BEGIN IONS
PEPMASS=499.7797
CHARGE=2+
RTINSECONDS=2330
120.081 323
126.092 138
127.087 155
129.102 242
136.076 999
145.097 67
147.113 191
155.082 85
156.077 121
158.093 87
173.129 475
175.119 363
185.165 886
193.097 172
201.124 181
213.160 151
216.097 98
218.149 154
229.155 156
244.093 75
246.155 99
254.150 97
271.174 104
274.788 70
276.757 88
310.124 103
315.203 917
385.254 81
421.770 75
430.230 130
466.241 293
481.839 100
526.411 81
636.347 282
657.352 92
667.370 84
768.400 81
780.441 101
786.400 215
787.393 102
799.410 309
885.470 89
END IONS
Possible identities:
1. LVENIDPAK	99%
Modified residues: none; Formula: C44H75N11O15; Error: +0.4 ppm; Backbone bonds with an ion: 7 of 8; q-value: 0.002; Protein: Dynein (PTSG_01256, F2TZT8); Species: Salpingoeca rosetta
Peak identities: y1-H2O+ 129.10, y1+ 147.11, a2+ 185.17, y2-NH3+ 201.12, b2+ 213.16, y2+ 218.15, y3+ 315.20, y4+ 430.23, y6+ 657.35, y7+ 786.40, y8+ 885.47

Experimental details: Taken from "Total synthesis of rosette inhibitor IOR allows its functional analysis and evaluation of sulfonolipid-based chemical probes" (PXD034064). The protein sample was treated with trypsin for digestion.